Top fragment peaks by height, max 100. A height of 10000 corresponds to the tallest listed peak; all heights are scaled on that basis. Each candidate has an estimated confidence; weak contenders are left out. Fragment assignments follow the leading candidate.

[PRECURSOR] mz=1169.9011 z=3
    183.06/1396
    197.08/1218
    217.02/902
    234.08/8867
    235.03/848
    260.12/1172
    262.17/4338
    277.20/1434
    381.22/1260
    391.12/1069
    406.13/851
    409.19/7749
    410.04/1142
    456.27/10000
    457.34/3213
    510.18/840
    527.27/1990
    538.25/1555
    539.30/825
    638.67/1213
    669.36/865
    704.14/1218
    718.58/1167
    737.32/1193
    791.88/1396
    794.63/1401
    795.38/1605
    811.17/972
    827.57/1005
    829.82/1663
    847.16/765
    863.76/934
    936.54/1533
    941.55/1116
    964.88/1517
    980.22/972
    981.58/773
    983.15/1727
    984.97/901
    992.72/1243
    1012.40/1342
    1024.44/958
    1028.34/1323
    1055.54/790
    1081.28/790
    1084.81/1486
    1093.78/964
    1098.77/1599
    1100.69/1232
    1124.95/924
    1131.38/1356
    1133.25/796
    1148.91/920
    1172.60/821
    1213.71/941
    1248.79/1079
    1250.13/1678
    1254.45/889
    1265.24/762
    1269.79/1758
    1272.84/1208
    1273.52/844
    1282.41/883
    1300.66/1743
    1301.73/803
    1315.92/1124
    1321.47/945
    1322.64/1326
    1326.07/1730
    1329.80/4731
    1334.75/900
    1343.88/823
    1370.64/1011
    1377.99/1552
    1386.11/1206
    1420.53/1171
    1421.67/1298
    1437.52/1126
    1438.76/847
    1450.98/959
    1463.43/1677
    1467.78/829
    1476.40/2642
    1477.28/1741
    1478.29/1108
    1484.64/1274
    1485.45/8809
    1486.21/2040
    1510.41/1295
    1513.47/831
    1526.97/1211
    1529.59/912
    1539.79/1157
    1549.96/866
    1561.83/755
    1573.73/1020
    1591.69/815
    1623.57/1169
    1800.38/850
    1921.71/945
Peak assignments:
* 260.12 = y2
* 456.27 = y4
* 527.27 = y5
* 794.63 = y8
* 941.55 = y9
* 1300.66 = y12
* 1273.52 = y23++
* 1329.80 = y24++
* 1437.52 = y26++
* 1485.45 = y27++
* 262.17 = b2
* 409.19 = b3
* 538.25 = b4
* 1386.11 = b24++
* 1526.97 = b27++
* 391.12 = b3-H2O
* 234.08 = a2
* 381.22 = a3
* 410.04 = b3 isotope
* 457.34 = y4 isotope
* 1301.73 = y12 isotope
Candidate peptides:
#1 NFFEPTLLCNVTQDMLCTHEETFGPLAPVIK	very likely, 90%
Modifications: none
Formula: C158H243N37O47S3
Precursor error: -3.1 ppm
Explained intensity: 42%
Backbone bonds with an ion: 13 of 30
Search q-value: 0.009
Protein match: Succinate-semialdehyde dehydrogenase, mitochondrial (ALDH5A1, P51649)
Species: Homo sapiens
Observed mass: 3506.681 Da
Order taken from the database: N1-F2, T6-L7, C9-H19, E20-T22, P25-L26, P28-V29, I30-K31

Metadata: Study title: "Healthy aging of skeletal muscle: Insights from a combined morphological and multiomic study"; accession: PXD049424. Organism(s): Homo sapiens. The protein sample was treated with trypsin for digestion. The measurements used Orbitrap Fusion Lumos as the mass spectrometer and HCD for fragmentation. Fragment masses are of low resolution, good to about 0.5 m/z.